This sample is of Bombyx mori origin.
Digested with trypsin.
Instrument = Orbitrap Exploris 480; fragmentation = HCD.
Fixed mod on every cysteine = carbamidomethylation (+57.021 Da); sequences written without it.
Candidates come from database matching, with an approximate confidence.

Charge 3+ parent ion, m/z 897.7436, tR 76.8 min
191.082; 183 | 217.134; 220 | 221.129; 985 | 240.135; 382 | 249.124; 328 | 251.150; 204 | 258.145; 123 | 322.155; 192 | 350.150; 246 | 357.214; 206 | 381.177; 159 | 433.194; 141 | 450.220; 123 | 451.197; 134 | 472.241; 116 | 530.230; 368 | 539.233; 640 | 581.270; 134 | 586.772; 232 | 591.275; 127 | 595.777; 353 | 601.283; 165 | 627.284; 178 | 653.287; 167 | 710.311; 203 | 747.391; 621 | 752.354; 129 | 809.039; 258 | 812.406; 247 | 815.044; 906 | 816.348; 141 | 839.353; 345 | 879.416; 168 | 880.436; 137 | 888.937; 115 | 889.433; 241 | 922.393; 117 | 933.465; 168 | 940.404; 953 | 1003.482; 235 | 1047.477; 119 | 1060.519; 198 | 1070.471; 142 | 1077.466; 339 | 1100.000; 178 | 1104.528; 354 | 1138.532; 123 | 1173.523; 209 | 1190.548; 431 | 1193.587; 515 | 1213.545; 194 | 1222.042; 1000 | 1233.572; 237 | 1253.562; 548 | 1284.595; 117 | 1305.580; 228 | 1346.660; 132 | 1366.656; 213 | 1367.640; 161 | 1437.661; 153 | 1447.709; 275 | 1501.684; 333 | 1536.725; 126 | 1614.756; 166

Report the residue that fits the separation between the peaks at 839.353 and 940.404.
The spacing comes out at 101.051. That corresponds to threonine (T), residue mass 101.048.

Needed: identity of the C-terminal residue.
R, that is, arginine.

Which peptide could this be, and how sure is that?
- FTPFAQRPDYYN[Deamidated]LHTEENYER | 99%

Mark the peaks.
1222.04,y19^2
221.13,a2
940.40,y7
539.23,y8^2
1190.55,y9
530.23,y8-H2O^2
595.78,y9^2
839.35,y6
1077.47,y8
1501.68,b12
249.12,b2
586.77,y9-H2O^2
1305.58,y10
1173.52,y18^2
251.15,int(LH)
710.31,y5
1060.52,b9
1213.55,y19-NH3^2
1100.00,y17^2
653.29,y10^2
1614.76,b13
816.35,y12^2
581.27,y4
1047.48,b17-NH3^2
922.39,y14^2

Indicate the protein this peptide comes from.
Sex-specific storage-protein 2 (SP2, P20613), residues 309 to 329 (shared; other genes: 4).